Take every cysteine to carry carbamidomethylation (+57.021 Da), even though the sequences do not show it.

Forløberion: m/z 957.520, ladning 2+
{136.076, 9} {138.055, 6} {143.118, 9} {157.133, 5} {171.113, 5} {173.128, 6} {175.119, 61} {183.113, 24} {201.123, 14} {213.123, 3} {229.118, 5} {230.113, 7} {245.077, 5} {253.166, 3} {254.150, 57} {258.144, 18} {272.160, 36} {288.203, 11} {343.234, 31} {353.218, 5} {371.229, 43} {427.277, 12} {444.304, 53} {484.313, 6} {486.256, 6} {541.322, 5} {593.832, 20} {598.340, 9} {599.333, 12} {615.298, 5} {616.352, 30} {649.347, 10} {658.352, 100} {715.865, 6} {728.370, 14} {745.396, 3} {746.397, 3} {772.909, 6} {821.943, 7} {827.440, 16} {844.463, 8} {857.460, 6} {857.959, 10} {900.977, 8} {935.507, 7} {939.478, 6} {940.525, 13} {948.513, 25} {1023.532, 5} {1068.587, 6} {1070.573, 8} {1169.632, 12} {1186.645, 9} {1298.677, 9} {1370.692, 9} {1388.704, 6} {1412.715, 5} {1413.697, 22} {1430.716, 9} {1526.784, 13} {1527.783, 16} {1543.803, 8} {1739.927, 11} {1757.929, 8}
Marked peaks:
y1 +R 175.119
y3 +LR 444.304
y5 +GD 616.352
y6 +E 745.396
y7 +V 844.463
y10 +TQL 1186.645
y10++ 593.832
y11++ +E 658.352
y12 +D 1430.716
y12++ 715.865
y13 +I 1543.803
y14++ +V 821.943
y15++ +A 857.460
y16++ +S 900.977
b2 +IS 201.123
b3 +A 272.160
b4 +V 371.229
b5 +I 484.313
b6 +D 599.333
b10 1070.573
b11 +V 1169.632
b12 +E 1298.677
b16 1739.927
y3-NH3 427.277
y4-H2O 541.322
y5-H2O 598.340
y7-NH3 827.440
y8-NH3 940.525
y9-NH3 1068.587
y11-H2O++ 649.347
y12-H2O 1412.715
y12-NH3 1413.697
y13-NH3 1526.784
b2-H2O 183.113
b3-H2O 254.150
b4-H2O 353.218
b9-H2O 939.478
a2 173.128
a4 343.234
p-H2O++ 948.513
int(AV-CO) 143.118
int(AV) 171.113
int(ID) 229.118
int(TQ) 230.113
int(DE) 245.077
int(SAV) 258.144
y15++ isotope 857.959
y13-NH3 isotope 1527.783
Possible peptides:
1) ISAVIDETQLVEGDLRR, almost certain, 99%
Formula: C81H140N24O29 | Cleavages seen: 12 of 16 | Order not fixed by the main ion series: T8-L10, G13-D14, L15-R16

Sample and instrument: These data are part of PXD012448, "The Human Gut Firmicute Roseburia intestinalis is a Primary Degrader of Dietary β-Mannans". The sample was taken from Roseburia intestinalis L1-82. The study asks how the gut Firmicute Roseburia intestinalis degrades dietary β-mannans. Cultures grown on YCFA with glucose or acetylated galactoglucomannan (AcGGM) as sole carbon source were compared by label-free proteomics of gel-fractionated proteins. The proteins underwent trypsin digestion. Precursors were fragmented using HCD; instrument: Q Exactive.